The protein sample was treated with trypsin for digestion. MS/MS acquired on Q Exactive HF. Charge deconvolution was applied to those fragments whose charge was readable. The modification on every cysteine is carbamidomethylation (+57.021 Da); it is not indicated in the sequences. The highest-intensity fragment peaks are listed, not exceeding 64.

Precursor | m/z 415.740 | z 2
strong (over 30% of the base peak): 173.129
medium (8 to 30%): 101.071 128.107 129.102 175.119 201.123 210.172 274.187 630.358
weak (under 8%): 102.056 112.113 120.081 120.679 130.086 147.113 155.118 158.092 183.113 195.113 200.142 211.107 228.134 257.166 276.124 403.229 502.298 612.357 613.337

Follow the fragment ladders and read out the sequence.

Precursor (2+) at m/z 415.740: neutral mass 829.465 Da.

y series, reading in from the C-terminus, initial value water plus a proton (19.018):
y1 175.119: +156.101 = R
y2 274.187: +99.068 = V
y3 403.229: +129.042 = E
y4 502.298: +99.069 = V
y5 630.358: +128.060 = Q
Last y ion to whole peptide (MH+): 200.11 = a gap (could be L/I + S, or T + V, in either order)

That gives <gap 200.11>QVEVR; these steps do not settle the rest.

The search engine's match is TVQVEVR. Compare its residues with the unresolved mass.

200.11 Da is TV, whose residues add up to 200.116.
Calculated mass 829.466 Da; observed 829.465 Da.

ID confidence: confident
Assignments:
ion	m/z
imm. Q	101.071
imm. E	102.056
y1-NH3	158.092
a2	173.129
y1	175.119
b2-H2O	183.113
b2	201.123
int VQ	228.134
y2	274.187
y3	403.229
y4	502.298
y5	630.358